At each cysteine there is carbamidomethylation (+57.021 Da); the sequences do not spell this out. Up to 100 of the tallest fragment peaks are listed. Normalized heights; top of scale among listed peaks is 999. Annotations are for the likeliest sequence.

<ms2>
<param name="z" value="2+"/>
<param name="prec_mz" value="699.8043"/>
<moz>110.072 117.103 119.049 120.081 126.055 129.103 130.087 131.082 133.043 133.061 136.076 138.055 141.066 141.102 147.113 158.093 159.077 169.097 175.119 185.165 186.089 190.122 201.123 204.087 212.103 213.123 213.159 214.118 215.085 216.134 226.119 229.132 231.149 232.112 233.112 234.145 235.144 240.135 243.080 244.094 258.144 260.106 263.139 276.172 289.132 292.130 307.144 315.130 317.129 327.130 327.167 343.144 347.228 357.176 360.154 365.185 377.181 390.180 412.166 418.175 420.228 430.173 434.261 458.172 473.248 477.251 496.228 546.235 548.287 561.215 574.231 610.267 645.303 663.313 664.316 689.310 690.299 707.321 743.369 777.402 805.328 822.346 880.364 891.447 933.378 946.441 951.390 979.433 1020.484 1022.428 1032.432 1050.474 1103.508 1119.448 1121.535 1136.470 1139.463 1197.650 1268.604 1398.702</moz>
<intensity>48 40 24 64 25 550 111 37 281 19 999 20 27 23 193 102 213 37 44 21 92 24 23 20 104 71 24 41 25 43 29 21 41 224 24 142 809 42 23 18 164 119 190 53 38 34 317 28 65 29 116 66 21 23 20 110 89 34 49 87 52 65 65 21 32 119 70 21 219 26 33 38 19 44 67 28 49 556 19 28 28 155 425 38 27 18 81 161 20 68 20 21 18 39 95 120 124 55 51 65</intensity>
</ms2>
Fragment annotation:
147.11 → y1
365.19 → y3
496.23 → y4
610.27 → y5
707.32 → y6
822.35 → y7
951.39 → y8
1022.43 → y9
1136.47 → y10
263.14 → b2
377.18 → b3
129.10 → y1-H2O
130.09 → y1-NH3
689.31 → y6-H2O
690.30 → y6-NH3
805.33 → y7-NH3
933.38 → y8-H2O
1119.45 → y10-NH3
360.15 → b3-NH3
235.14 → a2
315.13 → internal NAE
327.13 → internal DPN
343.14 → internal PNM
430.17 → internal PNMS
458.17 → internal DPNM
561.22 → internal PNMSM
136.08 → immonium Y
What it could be:
  YVNAEDPNMSMK, probability 0.95
  YVNAEDPNMMSK, probability 0.05
Formula: C58H91N15O21S2; Calculated mass: 1397.5955 Da; Error: -1.1 ppm; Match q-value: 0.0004; Protein match: NADH-ubiquinone oxidoreductase subunit 8 (LOC118264211, A0A2H1VBZ2); Protein positions: 47-58; Protein's organism: Spodoptera frugiperda; Residues the ladder does not order: Y1-V2, S10-M11

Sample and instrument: The study's record names Spodoptera frugiperda and Trichoplusia ni. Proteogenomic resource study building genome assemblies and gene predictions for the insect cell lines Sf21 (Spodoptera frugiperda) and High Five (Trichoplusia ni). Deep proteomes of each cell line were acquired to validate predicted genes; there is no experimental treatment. Enzyme: trypsin. The software merged each recognised isotope cluster into one peak at charge 1.